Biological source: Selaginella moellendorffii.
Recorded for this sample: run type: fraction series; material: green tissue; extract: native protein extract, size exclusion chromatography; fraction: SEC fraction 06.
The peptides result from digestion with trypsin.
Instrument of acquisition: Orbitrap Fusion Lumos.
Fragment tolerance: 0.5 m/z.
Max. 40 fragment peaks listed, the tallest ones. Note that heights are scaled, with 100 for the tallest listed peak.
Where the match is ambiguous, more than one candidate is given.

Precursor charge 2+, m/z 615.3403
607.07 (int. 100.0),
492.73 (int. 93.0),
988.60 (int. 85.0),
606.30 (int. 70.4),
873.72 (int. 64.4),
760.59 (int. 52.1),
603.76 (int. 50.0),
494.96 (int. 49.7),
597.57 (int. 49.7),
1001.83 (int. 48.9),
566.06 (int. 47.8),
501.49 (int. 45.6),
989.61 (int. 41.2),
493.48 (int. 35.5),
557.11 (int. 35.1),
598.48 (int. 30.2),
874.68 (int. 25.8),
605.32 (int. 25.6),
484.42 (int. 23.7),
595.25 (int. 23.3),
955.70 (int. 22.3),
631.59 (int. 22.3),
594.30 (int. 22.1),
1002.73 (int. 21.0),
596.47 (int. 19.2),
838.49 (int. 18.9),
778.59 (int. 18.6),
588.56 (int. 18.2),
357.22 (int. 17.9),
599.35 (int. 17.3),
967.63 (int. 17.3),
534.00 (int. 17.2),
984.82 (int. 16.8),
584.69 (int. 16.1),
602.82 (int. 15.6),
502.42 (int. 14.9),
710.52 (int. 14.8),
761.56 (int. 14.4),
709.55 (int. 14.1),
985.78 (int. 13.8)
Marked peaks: y5 at 631.59 | y6 +E at 760.59 | y7 +L at 873.72 | y8 +Q at 1001.83 | y8++ at 501.49 | y9++ +E at 566.06 | b3 +VEQ at 357.22 | b8 at 955.70 | y4-H2O at 484.42 | b6-H2O at 710.52 | precursor-H2O++ at 606.30 | y6 isotope at 761.56 | y7 isotope at 874.68 | y8 isotope at 1002.73
What it could be: {"VEQLEENLKK": "almost certain, 99%"}
Modified residues: none | Mass error: -0.2 ppm | Intensity explained: 36% | Cleavages seen: 6 of 9 | Protein match: Uncharacterized protein (SELMODRAFT_438826, D8QZQ0) | Protein positions: 119-128 | Protein's organism: Selaginella moellendorffii | Precursor neutral mass: 1228.666 Da